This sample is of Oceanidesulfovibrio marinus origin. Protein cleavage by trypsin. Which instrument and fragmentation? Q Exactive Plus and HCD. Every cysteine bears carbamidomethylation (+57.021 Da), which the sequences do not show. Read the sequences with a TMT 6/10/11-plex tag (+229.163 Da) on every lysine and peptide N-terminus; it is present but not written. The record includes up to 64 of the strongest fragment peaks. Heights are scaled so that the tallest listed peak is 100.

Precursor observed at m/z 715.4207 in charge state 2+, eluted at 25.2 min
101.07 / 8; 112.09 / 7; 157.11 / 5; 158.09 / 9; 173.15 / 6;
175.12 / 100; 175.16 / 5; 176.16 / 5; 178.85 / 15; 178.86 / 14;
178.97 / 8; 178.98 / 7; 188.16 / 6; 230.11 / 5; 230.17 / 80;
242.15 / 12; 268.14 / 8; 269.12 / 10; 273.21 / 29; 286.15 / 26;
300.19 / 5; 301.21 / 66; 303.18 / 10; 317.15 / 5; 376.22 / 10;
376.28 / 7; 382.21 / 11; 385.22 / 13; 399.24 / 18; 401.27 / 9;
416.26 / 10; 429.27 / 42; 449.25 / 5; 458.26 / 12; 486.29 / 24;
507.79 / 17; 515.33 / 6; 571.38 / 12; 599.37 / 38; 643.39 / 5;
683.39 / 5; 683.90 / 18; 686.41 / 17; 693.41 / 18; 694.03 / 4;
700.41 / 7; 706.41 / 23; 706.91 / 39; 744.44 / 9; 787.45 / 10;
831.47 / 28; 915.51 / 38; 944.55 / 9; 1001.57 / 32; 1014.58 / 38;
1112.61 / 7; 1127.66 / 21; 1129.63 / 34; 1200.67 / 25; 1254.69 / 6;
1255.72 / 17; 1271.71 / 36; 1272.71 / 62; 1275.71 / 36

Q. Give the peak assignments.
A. 175.12 (y(1)); 303.18 (y(2)); 416.26 (y(3)); 515.33 (y(4)); 643.39 (y(5)); 744.44 (y(6)); 831.47 (y(7)); 944.55 (y(8)); 1001.57 (y(9)); 1129.63 (y(10)); 301.21 (b(1)); 429.27 (b(2)); 486.29 (b(3)); 599.37 (b(4)); 686.41 (b(5)); 787.45 (b(6)); 915.51 (b(7)); 1014.58 (b(8)); 1127.66 (b(9)); 1255.72 (b(10)); 157.11 (y(1)-H2O); 158.09 (y(1)-NH3); 286.15 (y(2)-NH3); 399.24 (y(3)-NH3); 1112.61 (y(10)-NH3); 273.21 (a(1)); 401.27 (a(2)); 571.38 (a(4)); 706.41 (parent-H2O²⁺); 706.91 (parent-NH3²⁺); 230.11 (internal TQ); 242.15 (internal LQ); 317.15 (internal STQ); 101.07 (imm. Q); 112.09 (imm. R-NH3); 230.17 (whole tag)

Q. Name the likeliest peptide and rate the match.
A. AQGISTQVLQR
Chance of being right: 99%

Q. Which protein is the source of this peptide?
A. Periplasmic chaperone PpiD (DQK91_00200, A0A6P1ZM27), residues 79 to 89.